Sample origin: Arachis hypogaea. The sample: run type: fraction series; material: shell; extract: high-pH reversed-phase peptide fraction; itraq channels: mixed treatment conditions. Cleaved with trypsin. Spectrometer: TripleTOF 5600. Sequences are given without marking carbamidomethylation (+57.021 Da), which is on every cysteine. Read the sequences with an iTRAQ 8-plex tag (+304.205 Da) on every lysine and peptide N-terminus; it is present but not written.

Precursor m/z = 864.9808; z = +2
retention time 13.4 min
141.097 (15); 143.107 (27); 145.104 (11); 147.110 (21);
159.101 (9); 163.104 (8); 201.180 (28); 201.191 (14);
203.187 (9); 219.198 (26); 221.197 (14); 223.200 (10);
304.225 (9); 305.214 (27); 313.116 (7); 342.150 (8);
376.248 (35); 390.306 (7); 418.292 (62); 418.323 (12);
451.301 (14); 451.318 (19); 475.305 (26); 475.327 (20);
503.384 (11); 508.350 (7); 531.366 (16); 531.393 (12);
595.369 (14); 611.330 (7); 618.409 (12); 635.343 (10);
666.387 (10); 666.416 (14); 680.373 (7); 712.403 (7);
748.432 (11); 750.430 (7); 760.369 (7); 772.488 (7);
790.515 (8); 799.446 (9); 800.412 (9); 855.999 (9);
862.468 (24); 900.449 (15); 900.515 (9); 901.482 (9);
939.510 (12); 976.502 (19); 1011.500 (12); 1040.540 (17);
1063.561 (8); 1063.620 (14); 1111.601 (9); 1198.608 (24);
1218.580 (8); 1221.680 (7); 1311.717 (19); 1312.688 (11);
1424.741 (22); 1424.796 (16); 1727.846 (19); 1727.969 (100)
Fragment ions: {"451.318": "y1", "508.350": "y2", "595.369": "y3", "666.416": "y4", "939.510": "y7", "1040.540": "y8", "1111.601": "y9", "1198.608": "y10", "1311.717": "y11", "418.292": "b1", "531.393": "b2", "618.409": "b3", "790.515": "b5", "1063.620": "b8", "1221.680": "b10", "772.488": "b5-H2O", "390.306": "a1", "503.384": "a2", "855.999": "precursor-H2O²⁺", "305.214": "whole tag"}
ID: LISATSADASGK - 99%
Precursor mass error: -23.6 ppm; Bond coverage: 9 of 11; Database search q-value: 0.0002; Measured neutral mass: 1727.947 Da